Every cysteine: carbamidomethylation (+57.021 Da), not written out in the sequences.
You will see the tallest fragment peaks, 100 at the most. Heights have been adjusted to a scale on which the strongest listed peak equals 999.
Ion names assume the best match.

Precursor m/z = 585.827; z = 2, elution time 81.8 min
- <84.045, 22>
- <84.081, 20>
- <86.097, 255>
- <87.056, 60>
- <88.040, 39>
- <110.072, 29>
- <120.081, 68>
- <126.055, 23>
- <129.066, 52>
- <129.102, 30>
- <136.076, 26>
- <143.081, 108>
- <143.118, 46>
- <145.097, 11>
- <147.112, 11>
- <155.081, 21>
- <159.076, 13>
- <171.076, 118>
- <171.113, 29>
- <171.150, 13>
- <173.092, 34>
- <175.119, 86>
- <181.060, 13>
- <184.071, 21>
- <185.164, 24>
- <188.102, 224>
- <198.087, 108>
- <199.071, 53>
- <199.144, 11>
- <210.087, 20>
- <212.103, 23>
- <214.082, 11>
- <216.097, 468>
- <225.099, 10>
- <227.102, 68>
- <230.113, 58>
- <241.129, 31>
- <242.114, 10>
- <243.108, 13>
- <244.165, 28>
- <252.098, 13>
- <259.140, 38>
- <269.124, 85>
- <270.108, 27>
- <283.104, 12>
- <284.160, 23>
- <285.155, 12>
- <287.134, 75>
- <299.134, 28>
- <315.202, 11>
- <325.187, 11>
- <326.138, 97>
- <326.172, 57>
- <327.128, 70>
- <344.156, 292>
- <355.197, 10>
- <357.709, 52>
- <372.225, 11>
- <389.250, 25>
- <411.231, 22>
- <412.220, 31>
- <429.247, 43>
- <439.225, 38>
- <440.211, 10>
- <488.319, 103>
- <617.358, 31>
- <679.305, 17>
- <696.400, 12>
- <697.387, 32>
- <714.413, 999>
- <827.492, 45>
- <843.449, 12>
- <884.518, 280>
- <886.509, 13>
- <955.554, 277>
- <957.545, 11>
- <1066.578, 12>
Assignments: 175.119 y1 +R, 389.250 y3 +LT, 488.319 y4 +V, 617.358 y5 +E, 714.413 y6 +P, 357.709 y6(2+), 827.492 y7 +I, 884.518 y8 +G, 955.554 y9 +A, 216.097 b2 +NT, 287.134 b3 +A, 344.156 b4 +G, 372.225 y3-17, 696.400 y6-18, 697.387 y6-17, 198.087 b2-18, 199.071 b2-17, 269.124 b3-18, 270.108 b3-17, 327.128 b4-17, 439.225 b5-18, 440.211 b5-17, 87.056 a1, 188.102 a2, 259.140 a3, 129.066 AG internal, 143.118 GI-28 internal, 145.097 TA-28 internal, 155.081 TA-18 internal, 171.113 GI internal, 173.092 TA internal, 212.103 TAG-18 internal, 227.102 PE internal, 230.113 TAG internal, 326.172 PEV internal, 84.045 Imm-E-18, 86.097 Imm-L/I
Likeliest peptide: NTAGIPEVLTR
Estimated confidence: almost certain
Matched intensity: 80%

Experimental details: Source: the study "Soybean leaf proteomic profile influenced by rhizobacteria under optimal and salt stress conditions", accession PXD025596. Sample origin: Glycine max. Conditions of this sample: material: leaf; setting: growth chamber, vermiculite; time: 28 days after planting. Protease: trypsin. Acquired on Q Exactive HF.